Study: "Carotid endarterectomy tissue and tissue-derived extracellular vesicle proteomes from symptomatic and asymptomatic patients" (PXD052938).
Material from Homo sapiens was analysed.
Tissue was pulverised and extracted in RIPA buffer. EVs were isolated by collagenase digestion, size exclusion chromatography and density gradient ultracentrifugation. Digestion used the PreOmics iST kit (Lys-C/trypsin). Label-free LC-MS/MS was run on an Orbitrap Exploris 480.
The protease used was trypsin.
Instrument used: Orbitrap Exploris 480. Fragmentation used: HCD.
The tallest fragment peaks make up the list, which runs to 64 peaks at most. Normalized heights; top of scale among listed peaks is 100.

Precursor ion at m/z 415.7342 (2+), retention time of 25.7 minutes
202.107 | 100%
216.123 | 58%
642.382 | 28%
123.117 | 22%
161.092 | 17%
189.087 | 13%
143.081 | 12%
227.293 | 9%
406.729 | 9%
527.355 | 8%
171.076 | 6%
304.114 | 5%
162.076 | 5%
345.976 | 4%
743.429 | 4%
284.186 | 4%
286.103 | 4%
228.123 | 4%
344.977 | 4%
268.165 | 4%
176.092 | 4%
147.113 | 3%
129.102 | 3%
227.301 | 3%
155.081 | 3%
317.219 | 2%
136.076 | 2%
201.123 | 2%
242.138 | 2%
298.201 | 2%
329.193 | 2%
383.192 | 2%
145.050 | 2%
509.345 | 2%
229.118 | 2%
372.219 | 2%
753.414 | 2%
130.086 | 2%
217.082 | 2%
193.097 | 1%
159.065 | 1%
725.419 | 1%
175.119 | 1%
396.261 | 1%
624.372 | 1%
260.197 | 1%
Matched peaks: 129.102 = y1-H2O | 130.086 = y1-NH3 | 147.113 = y1 | 161.092 = a2 | 171.076 = b2-H2O | 189.087 = b2 | 260.197 = y2 | 268.165 = internal LPG | 286.103 = b3-H2O | 304.114 = b3 | 317.219 = y3 | 372.219 = y7^2 | 383.192 = internal DLPG | 396.261 = y4-H2O | 406.729 = precursor-H2O^2 | 527.355 = y5 | 624.372 = y6-H2O | 642.382 = y6 | 725.419 = y7-H2O | 743.429 = y7
Sequences that fit:
* STDLPGLK - 0.99
Calculated monoisotopic mass: 829.4545 Da
Matched intensity: 31%
Cleavages seen: 6 of 7
Protein match: Tenascin (TNC, P24821)
Protein positions: 1219-1226
Taxon: Homo sapiens
Residues whose order the peaks leave open: L4-P5